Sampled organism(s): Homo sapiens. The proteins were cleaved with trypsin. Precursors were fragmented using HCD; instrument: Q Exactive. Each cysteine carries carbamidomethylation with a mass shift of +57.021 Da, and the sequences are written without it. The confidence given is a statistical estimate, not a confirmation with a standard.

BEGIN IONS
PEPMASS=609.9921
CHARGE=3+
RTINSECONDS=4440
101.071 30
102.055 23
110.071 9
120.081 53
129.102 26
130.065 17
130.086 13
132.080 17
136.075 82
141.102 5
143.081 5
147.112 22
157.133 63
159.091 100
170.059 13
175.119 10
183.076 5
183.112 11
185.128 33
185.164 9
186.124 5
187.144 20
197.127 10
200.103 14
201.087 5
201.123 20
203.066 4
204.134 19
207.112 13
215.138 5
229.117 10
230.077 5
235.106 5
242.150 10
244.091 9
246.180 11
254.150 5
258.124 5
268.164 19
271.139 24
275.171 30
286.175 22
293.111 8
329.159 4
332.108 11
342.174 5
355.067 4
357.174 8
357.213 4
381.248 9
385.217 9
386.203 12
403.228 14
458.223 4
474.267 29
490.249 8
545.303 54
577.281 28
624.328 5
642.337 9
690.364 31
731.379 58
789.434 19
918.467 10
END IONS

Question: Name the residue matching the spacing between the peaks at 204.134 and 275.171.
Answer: Observed difference: 71.037. Matching residue: alanine (A). Residue mass: 71.037.

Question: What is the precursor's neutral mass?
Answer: 1826.954 Da; that is (m/z − 1.00728) times 3.

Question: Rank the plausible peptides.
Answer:
- ALTLQDLDNIWAAQAGK (prob. 0.99)

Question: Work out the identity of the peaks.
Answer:
| m/z | ion |
|---|---|
| 101.071 | imm(Q) |
| 129.102 | y1-H2O |
| 130.086 | y1-NH3 |
| 143.081 | int. AA |
| 147.112 | y1 |
| 157.133 | a2 |
| 159.091 | imm(W) |
| 185.128 | b2 |
| 186.124 | y2-H2O |
| 187.144 | int. LT-CO |
| 197.127 | int. LT-H2O |
| 200.103 | int. AQ |
| 201.123 | int. DL-CO |
| 204.134 | y2 |
| 215.138 | int. LT |
| 229.117 | int. DL |
| 230.077 | int. DN |
| 242.150 | int. LQ |
| 244.091 | int. QD |
| 258.124 | int. WA |
| 268.164 | b3-H2O |
| 271.139 | int. AAQ |
| 275.171 | y3 |
| 286.175 | b3 |
| 329.159 | int. WAA |
| 342.174 | int. AAQA |
| 357.174 | int. LQD |
| 381.248 | b4-H2O |
| 385.217 | y4-H2O |
| 386.203 | y4-NH3 |
| 403.228 | y4 |
| 458.223 | int. TLQD |
| 474.267 | y5 |
| 545.303 | y6 |
| 624.328 | b6-H2O |
| 642.337 | b6 |
| 731.379 | y7 |
Probably mixed in: FSQLAEAYEVLSDEVK/3 at m/z 609.97, with b2 235.106, y2 246.180, y4 490.249, y5 577.281, y6 690.364, y7 789.434